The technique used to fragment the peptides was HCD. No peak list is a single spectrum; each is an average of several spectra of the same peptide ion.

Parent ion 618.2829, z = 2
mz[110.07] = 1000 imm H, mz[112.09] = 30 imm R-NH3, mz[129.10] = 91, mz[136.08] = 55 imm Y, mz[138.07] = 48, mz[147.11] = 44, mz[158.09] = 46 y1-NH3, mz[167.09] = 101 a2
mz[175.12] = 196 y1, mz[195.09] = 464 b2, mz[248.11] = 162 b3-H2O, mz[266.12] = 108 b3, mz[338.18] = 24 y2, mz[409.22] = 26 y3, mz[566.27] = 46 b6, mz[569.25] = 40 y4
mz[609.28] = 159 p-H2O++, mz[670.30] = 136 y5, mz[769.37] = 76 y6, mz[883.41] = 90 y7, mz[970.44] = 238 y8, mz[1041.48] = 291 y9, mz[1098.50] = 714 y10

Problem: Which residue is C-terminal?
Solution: Arginine, i.e. R.

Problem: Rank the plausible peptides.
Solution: HGASNVTC[Carbamidomethyl]AYR
Chance of being right: 0.99
Other candidates: none